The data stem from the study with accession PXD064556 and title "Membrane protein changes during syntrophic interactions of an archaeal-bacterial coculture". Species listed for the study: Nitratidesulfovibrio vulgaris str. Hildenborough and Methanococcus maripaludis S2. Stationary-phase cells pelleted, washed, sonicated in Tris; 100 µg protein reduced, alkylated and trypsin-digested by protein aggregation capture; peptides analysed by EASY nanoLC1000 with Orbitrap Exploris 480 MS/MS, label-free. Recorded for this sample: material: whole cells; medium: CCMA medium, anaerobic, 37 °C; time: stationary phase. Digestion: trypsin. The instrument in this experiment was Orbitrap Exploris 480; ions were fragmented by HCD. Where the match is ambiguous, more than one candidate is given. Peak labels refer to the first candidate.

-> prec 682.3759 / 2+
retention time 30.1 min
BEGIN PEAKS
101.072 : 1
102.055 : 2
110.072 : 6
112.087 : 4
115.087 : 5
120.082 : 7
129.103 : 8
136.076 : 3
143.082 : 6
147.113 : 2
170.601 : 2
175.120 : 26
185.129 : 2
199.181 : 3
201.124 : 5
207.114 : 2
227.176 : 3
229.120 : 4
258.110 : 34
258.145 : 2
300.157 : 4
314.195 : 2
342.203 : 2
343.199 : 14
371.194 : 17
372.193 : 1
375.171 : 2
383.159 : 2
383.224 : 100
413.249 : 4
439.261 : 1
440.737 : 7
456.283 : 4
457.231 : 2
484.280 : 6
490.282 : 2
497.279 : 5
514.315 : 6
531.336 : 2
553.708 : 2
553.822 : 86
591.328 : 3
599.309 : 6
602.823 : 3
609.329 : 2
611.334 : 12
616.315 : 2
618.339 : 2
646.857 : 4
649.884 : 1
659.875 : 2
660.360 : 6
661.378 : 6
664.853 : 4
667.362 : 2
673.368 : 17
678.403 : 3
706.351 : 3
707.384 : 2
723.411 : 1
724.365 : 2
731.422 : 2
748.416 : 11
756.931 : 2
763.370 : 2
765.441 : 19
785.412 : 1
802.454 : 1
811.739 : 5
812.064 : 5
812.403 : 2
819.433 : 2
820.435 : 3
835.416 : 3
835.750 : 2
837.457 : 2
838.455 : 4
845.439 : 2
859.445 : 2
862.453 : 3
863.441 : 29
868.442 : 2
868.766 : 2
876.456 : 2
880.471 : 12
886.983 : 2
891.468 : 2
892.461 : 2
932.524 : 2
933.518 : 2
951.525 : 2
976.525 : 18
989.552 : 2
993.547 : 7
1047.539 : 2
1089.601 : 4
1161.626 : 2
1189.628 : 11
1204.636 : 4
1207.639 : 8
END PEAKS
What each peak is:
- imm(R-NH3), 112.087
- a2, 115.087
- imm(F), 120.082
- b2, 143.082
- y1, 175.120
- internal-LL-CO, 199.181
- internal-TV, 201.124
- internal-LL, 227.176
- internal-DL, 229.120
- b3, 258.110
- internal-ADL, 300.157
- y2-NH3, 314.195
- internal-DLL, 342.203
- a4, 343.199
- b4, 371.194
- y6++, 383.224
- y7++, 440.737
- a5, 456.283
- internal-DLLD, 457.231
- b5, 484.280
- y8++, 497.279
- y4-NH3, 514.315
- y4, 531.336
- y9++, 553.822
- b6, 599.309
- y10-NH3++, 602.823
- y10++, 611.334
- y11++, 646.857
- y5-NH3, 661.378
- prec-H2O++, 673.368
- y5, 678.403
- y6-NH3, 748.416
- y6, 765.441
- y7-H2O, 862.453
- y7-NH3, 863.441
- y7, 880.471
- y8-NH3, 976.525
- y8, 993.547
- y9-NH3, 1089.601
- a11, 1161.626
- b11, 1189.628
- y10-NH3, 1204.636
Proposed peptides:
1. AADLLDSFTVRR [0.99]
Mods: none; Chemical formula: C59H98N18O19; Calculated monoisotopic mass: 1362.7256 Da; Error: +8.6 ppm; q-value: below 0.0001; Protein's organism: Nitratidesulfovibrio vulgaris